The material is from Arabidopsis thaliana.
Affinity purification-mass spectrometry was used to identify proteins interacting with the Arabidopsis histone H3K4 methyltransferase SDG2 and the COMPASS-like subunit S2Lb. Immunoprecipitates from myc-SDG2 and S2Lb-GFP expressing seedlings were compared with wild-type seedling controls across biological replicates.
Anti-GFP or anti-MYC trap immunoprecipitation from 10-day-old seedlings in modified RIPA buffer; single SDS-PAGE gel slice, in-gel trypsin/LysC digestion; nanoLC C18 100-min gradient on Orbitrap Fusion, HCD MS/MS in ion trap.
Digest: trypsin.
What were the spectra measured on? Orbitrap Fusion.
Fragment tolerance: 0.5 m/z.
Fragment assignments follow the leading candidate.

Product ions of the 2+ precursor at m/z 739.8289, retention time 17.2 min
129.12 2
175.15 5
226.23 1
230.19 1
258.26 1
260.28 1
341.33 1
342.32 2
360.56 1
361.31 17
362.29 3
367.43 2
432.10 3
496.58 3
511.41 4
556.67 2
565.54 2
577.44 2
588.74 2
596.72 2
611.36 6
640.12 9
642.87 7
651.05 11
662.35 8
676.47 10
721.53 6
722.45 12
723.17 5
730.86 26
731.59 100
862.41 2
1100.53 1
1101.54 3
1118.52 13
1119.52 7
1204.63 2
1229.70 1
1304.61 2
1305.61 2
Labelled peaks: [(175.15, "y1"), (230.19, "a2"), (361.31, "y2"), (362.29, "y2 isotope"), (367.43, "y5++"), (496.58, "y7++"), (577.44, "y4"), (611.36, "y9++"), (730.86, "precursor-H2O++"), (1100.53, "b9-H2O"), (1101.54, "b9-NH3"), (1118.52, "b9"), (1119.52, "b9 isotope"), (1204.63, "y9-NH3"), (1304.61, "b10"), (1305.61, "b10 isotope")]
Candidates:
- QETEEERSEWR, 99%
Theoretical neutral mass: 1477.6433 Da; Precursor error: -0.1 ppm; Explained intensity: 33%; Bond coverage: 6 of 10; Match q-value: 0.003; Stretches of unproven order: Q1-E2, T3-E4, S8-E9